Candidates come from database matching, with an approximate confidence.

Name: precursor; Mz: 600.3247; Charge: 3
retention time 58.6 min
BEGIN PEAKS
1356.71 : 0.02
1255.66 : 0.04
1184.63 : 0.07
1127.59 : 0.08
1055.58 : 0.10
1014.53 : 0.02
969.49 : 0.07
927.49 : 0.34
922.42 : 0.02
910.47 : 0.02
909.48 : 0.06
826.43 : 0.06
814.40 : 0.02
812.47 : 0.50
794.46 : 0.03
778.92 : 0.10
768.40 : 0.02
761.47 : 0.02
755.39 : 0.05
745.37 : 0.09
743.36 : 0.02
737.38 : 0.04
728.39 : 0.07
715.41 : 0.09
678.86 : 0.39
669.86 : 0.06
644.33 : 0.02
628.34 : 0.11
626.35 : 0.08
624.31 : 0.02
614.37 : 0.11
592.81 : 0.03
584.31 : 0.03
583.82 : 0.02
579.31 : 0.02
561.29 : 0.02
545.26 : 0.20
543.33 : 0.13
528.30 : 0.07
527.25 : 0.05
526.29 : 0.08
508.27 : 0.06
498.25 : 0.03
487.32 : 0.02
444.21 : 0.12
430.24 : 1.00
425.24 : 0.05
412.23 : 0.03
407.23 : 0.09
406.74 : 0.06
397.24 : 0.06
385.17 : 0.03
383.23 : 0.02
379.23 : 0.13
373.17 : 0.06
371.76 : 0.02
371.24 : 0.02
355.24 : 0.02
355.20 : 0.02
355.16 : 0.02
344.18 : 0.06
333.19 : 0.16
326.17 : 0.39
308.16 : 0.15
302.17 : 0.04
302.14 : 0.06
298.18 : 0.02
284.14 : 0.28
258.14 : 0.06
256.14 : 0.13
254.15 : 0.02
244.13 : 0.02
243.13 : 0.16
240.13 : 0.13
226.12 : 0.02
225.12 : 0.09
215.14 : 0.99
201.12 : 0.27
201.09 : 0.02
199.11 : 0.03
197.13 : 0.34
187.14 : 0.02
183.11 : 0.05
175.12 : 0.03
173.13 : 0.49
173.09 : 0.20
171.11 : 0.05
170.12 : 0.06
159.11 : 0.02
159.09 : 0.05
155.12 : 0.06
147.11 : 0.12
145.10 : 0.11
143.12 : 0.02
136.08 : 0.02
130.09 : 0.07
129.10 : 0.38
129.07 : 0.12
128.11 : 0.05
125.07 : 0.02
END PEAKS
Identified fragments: 147.11 (y1), 333.19 (y2), 430.24 (y3), 543.33 (y4), 614.37 (y5), 715.41 (y6), 812.47 (y7), 406.74 (y7++), 927.49 (y8), 1055.58 (y9), 528.30 (y9++), 1184.63 (y10), 592.81 (y10++), 1255.66 (y11), 628.34 (y11++), 1356.71 (y12), 678.86 (y12++), 728.39 (y13++), 778.92 (y14++), 243.13 (b2), 344.18 (b3), 129.10 (y1-H2O), 130.09 (y1-NH3), 412.23 (y3-H2O), 794.46 (y7-H2O), 909.48 (y8-H2O), 910.47 (y8-NH3), 583.82 (y10-H2O++), 584.31 (y10-NH3++), 669.86 (y12-H2O++), 225.12 (b2-H2O), 326.17 (b3-H2O), 425.24 (b4-H2O), 526.29 (b5-H2O), 969.49 (b9-H2O), 215.14 (a2), 145.10 (internal TA-CO), 171.11 (internal PT-CO), 173.09 (internal TA), 173.13 (internal TV-CO), 183.11 (internal TV-H2O), 199.11 (internal PT), 201.09 (internal AE), 201.12 (internal TV), 240.13 (internal EK-H2O), 244.13 (internal KD), 256.14 (internal PW-CO), 258.14 (internal EK), 284.14 (internal PW), 302.14 (internal TAE), 302.17 (internal TVT), 355.16 (internal EKD-H2O), 373.17 (internal EKD), 383.23 (internal PTAL), 385.17 (internal DPTA), 444.21 (internal AEKD), 159.09 (imm W)
What it could be: {"EITVTAEKDPTALPWK": 0.99}
Error: +0.6 ppm
Share of listed intensity explained: 79%
Bonds covered: 14 of 15
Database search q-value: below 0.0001
Protein's organism: Myxococcus xanthus

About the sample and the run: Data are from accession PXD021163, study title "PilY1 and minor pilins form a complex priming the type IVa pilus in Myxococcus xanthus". The origin of the sample is Myxococcus xanthus DK 1622. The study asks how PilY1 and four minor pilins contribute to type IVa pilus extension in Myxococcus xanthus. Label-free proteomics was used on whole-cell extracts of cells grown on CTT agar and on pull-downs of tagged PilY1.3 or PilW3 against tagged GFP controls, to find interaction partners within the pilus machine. Conditions of this sample: strain: DK1622 derivative. Enzyme: trypsin. Instrument of acquisition: Q Exactive.